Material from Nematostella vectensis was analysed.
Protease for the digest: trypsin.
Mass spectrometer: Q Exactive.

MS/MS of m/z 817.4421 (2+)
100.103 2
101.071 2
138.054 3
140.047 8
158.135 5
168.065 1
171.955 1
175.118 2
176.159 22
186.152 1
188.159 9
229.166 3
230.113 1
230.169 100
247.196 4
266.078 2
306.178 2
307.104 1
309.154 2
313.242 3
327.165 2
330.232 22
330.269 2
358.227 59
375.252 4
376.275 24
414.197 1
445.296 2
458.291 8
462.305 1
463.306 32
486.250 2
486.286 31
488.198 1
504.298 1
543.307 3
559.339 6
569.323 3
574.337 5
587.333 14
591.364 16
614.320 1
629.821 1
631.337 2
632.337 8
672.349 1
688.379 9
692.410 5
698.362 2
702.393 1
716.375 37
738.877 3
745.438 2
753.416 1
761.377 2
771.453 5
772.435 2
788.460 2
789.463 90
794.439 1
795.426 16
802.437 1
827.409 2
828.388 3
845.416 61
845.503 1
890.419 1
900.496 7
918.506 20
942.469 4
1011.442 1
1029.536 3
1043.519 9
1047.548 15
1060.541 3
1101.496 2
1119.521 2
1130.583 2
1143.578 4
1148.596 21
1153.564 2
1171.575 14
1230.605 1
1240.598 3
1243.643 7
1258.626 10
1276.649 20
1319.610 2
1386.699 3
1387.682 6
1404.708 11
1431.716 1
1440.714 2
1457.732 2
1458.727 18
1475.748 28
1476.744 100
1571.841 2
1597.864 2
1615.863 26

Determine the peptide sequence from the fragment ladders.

Taking the precursor at m/z 817.4421 with its charge of 2+, we get a neutral mass of 1632.870 Da.

y ladder, starting at 19.018 for water plus a proton, read from the C-terminus:
y1 376.275: +357.257 = K(+229.16)
y2 463.306: +87.031 = S
y3 591.364: +128.058 = Q
y4 692.410: +101.046 = T
y5 789.463: +97.053 = P
y6 918.506: +129.043 = E
y7 1047.548: +129.042 = E
y8 1148.596: +101.048 = T
y9 1276.649: +128.053 = Q
Step from the final y ion to the whole peptide (MH+): 357.23 = Q with the terminal +229.16

Series: b; read from: N-terminus; start: a proton (1.007):
b1 358.227: +357.220 = Q with the terminal +229.16
b2 486.286: +128.059 = Q
b3 587.333: +101.047 = T
b4 716.375: +129.042 = E
b5 845.416: +129.041 = E
b6 942.469: +97.053 = P
b7 1043.519: +101.050 = T
b8 1171.575: +128.056 = Q
Delta mass, final b ion to full peptide (MH+ minus water): 444.29 = a gap that may be K(+229.16) + S (this step gives no order)

(tmt)-QQTEEPTQSK(tmt), calculated mass 1632.872 Da, is the peptide that was matched.

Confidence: very strong, 99%
Annotation:
  376.275 y1
  463.306 y2
  591.364 y3
  692.410 y4
  789.463 y5
  918.506 y6
  1047.548 y7
  1148.596 y8
  1276.649 y9
  358.227 b1
  486.286 b2
  587.333 b3
  716.375 b4
  845.416 b5
  942.469 b6
  1043.519 b7
  1171.575 b8
  445.296 y2-H2O
  574.337 y3-NH3
  771.453 y5-H2O
  772.435 y5-NH3
  900.496 y6-H2O
  1029.536 y7-H2O
  1130.583 y8-H2O
  629.821 y9-H2O^2
  569.323 b3-H2O
  698.362 b4-H2O
  827.409 b5-H2O
  828.388 b5-NH3
  1153.564 b8-H2O
  1240.598 b9-H2O
  330.232 a1
  458.291 a2
  559.339 a3
  688.379 a4
  1143.578 a8
  230.113 internal QT
  309.154 internal PTQ-H2O
  327.165 internal PTQ
  414.197 internal PTQS
  488.198 internal QTEE
  101.071 immonium Q
  230.169 whole tag